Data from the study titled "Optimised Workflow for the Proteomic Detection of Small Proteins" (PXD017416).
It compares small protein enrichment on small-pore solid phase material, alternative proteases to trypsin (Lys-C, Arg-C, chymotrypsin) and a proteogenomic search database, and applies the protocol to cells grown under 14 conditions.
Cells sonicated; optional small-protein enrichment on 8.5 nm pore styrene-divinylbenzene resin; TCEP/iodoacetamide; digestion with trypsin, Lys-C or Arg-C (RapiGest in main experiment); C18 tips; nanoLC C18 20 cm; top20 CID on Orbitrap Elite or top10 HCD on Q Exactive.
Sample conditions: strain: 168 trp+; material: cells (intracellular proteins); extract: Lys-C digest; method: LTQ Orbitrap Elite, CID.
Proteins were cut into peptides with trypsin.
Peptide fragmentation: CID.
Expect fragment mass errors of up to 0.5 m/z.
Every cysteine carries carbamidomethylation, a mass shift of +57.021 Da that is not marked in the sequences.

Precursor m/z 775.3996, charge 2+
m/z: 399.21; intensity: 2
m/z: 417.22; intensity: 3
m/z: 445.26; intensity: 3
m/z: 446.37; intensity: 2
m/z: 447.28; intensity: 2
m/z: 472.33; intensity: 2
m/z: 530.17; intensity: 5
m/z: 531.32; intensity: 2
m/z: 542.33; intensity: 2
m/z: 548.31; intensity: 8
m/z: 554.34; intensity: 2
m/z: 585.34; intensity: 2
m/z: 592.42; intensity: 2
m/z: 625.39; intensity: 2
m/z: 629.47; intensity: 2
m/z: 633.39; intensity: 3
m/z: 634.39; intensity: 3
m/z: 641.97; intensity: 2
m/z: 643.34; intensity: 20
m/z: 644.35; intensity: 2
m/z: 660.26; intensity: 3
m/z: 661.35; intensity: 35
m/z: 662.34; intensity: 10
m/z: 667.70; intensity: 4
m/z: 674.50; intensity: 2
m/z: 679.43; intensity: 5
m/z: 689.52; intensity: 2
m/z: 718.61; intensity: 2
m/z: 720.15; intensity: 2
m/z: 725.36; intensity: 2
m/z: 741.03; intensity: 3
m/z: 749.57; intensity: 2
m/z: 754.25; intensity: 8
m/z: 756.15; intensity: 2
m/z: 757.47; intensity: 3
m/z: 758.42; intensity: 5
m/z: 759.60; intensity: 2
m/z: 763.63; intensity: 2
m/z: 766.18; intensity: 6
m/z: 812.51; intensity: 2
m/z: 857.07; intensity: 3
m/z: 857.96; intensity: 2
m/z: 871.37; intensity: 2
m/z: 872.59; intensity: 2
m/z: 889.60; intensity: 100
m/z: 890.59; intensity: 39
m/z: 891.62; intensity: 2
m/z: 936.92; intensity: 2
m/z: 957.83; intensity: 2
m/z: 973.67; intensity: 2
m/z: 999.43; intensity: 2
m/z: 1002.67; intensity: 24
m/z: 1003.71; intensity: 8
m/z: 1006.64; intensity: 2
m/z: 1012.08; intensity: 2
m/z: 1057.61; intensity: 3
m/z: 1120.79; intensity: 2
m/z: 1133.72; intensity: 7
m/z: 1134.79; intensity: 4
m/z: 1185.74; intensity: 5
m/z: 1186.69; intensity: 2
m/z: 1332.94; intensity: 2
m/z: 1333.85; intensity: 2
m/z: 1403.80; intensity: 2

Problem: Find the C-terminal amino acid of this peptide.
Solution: Lysine (K).

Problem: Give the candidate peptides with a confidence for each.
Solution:
1) TDAEMLPLSQVFAK (secure)

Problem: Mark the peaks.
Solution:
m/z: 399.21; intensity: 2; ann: unknown
m/z: 417.22; intensity: 3; ann: b4
m/z: 445.26; intensity: 3; ann: y8²⁺
m/z: 446.37; intensity: 2; ann: unknown
m/z: 447.28; intensity: 2; ann: unknown
m/z: 472.33; intensity: 2; ann: unknown
m/z: 530.17; intensity: 5; ann: b5-H2O
m/z: 531.32; intensity: 2; ann: b5-H2O M+1
m/z: 542.33; intensity: 2; ann: unknown
m/z: 548.31; intensity: 8; ann: b5
m/z: 554.34; intensity: 2; ann: unknown
m/z: 585.34; intensity: 2; ann: unknown
m/z: 592.42; intensity: 2; ann: y5
m/z: 625.39; intensity: 2; ann: unknown
m/z: 629.47; intensity: 2; ann: unknown
m/z: 633.39; intensity: 3; ann: a6
m/z: 634.39; intensity: 3; ann: unknown
m/z: 641.97; intensity: 2; ann: unknown
m/z: 643.34; intensity: 20; ann: b6-H2O
m/z: 644.35; intensity: 2; ann: unknown
m/z: 660.26; intensity: 3; ann: unknown
m/z: 661.35; intensity: 35; ann: b6
m/z: 662.34; intensity: 10; ann: b6 M+1
m/z: 667.70; intensity: 4; ann: unknown
m/z: 674.50; intensity: 2; ann: unknown
m/z: 679.43; intensity: 5; ann: y6
m/z: 689.52; intensity: 2; ann: unknown
m/z: 718.61; intensity: 2; ann: unknown
m/z: 720.15; intensity: 2; ann: unknown
m/z: 725.36; intensity: 2; ann: unknown
m/z: 741.03; intensity: 3; ann: unknown
m/z: 749.57; intensity: 2; ann: unknown
m/z: 754.25; intensity: 8; ann: unknown
m/z: 756.15; intensity: 2; ann: unknown
m/z: 757.47; intensity: 3; ann: unknown
m/z: 758.42; intensity: 5; ann: b7
m/z: 759.60; intensity: 2; ann: b7 M+1
m/z: 763.63; intensity: 2; ann: unknown
m/z: 766.18; intensity: 6; ann: unknown
m/z: 812.51; intensity: 2; ann: unknown
m/z: 857.07; intensity: 3; ann: unknown
m/z: 857.96; intensity: 2; ann: unknown
m/z: 871.37; intensity: 2; ann: b8
m/z: 872.59; intensity: 2; ann: unknown
m/z: 889.60; intensity: 100; ann: y8
m/z: 890.59; intensity: 39; ann: y8 M+1
m/z: 891.62; intensity: 2; ann: unknown
m/z: 936.92; intensity: 2; ann: unknown
m/z: 957.83; intensity: 2; ann: unknown
m/z: 973.67; intensity: 2; ann: unknown
m/z: 999.43; intensity: 2; ann: unknown
m/z: 1002.67; intensity: 24; ann: y9
m/z: 1003.71; intensity: 8; ann: y9 M+1
m/z: 1006.64; intensity: 2; ann: unknown
m/z: 1012.08; intensity: 2; ann: unknown
m/z: 1057.61; intensity: 3; ann: unknown
m/z: 1120.79; intensity: 2; ann: unknown
m/z: 1133.72; intensity: 7; ann: y10
m/z: 1134.79; intensity: 4; ann: y10 M+1
m/z: 1185.74; intensity: 5; ann: b11
m/z: 1186.69; intensity: 2; ann: b11 M+1
m/z: 1332.94; intensity: 2; ann: unknown
m/z: 1333.85; intensity: 2; ann: unknown
m/z: 1403.80; intensity: 2; ann: b13

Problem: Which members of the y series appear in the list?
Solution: y5, y6, y8, y9 and y10.

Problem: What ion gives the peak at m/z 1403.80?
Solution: The ion b13 accounts for m/z 1403.80: the first 13 residues (TDAEMLPLSQVFA), charge 1+.

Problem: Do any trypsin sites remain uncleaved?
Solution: Missed sites: 0.

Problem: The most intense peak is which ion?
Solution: The ion y8 accounts for m/z 889.60: the last 8 residues (PLSQVFAK), charge 1+.